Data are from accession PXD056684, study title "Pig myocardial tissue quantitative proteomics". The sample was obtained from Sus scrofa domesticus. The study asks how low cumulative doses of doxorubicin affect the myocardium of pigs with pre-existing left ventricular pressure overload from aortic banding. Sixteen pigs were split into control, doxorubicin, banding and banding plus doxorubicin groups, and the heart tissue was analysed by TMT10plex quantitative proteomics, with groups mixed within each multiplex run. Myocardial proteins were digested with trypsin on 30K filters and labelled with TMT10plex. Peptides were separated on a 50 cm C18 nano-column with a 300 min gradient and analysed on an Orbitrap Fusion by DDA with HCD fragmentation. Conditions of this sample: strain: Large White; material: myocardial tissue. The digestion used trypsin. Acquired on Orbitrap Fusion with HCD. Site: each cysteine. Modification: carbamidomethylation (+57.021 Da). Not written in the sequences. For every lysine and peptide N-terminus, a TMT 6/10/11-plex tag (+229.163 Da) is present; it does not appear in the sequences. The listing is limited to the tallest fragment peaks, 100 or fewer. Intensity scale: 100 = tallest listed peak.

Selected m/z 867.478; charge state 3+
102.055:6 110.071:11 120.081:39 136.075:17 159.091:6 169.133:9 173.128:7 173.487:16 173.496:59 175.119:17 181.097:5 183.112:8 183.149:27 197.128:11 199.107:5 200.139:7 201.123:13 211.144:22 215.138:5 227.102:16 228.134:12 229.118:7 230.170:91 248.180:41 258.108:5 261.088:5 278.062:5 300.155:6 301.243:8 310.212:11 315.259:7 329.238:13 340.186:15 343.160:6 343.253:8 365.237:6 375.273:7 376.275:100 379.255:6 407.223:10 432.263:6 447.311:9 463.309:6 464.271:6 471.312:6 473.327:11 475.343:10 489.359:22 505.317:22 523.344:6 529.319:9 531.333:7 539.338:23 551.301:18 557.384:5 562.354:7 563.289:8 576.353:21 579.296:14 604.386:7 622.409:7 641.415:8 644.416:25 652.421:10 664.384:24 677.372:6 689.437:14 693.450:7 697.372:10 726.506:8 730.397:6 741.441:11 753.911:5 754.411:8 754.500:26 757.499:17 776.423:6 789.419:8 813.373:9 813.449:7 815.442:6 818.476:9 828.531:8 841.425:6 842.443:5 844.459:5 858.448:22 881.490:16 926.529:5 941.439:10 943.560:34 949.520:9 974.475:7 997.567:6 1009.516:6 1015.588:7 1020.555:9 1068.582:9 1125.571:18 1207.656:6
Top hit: TTVLLADINDFSTVNDIYK (near certain)
Mods: only the fixed ones; Monoisotopic mass: 2599.4151 Da; Cleavages seen: 10 of 18; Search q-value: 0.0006; Protein match: 2-iminobutanoate/2-iminopropanoate deaminase (RIDA, A0A8D0NPR8); Residues: 79-97; Residues the ladder does not order: T1-T2, I8-V14, N15-D16
Labelled peaks: 376.275 (y1) | 539.338 (y2) | 652.421 (y3) | 881.490 (y5) | 432.263 (b2) | 531.333 (b3) | 644.416 (b4) | 757.499 (b5) | 828.531 (b6) | 943.560 (b7) | 300.155 (internal-LAD) | 343.160 (internal-DIN) | 120.081 (immonium F) | 136.075 (immonium Y) | 230.170 (intact tag)